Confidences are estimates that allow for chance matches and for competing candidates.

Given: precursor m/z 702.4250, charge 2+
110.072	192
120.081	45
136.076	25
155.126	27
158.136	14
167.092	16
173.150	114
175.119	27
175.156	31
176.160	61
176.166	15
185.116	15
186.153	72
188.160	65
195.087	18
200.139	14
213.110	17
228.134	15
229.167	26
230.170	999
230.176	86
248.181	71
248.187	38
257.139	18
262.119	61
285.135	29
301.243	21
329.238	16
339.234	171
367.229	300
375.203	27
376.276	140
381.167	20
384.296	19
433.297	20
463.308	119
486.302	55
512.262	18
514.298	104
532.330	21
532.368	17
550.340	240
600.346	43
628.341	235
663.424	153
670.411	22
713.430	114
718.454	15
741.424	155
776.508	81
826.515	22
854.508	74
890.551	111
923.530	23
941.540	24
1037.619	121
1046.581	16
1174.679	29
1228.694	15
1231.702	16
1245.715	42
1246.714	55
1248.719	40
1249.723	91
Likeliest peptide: [+229.1629]-HFNLLSSK[+229.1629]
Certainty: 99%
Not ruled out: -
Modifications: a TMT 6/10/11-plex tag on the N-terminus and a TMT 6/10/11-plex tag on K8; Formula: C59[13C]8H108N14[15N]2O16; Monoisotopic mass: 1402.8338 Da; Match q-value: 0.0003; Protein match: Protein HTATIP2 (HTATIP2, Q9BUP3); Taxon: Homo sapiens; Residues whose order the peaks leave open: none
Assignments:
immonium H 110.072
immonium F 120.081
NL-28 internal 200.139
NL internal 228.134
tag ion 230.170
FN internal 262.119
a1 339.234
b1 367.229
FNL internal 375.203
y1 376.276
y2 463.308
a2 486.302
b2 514.298
y3-18 532.330
y3 550.340
a3 600.346
b3 628.341
y4 663.424
a4 713.430
b4 741.424
y5 776.508
a5 826.515
b5 854.508
y6 890.551
b6-18 923.530
b6 941.540
y7 1037.619

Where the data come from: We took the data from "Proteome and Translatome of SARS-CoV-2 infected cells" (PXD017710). Species: Homo sapiens. Experimental condition: run type: fraction series; material: cells; fraction: 8. The protease here was trypsin. Tandem mass spectra were obtained on Q Exactive HF by means of HCD fragmentation.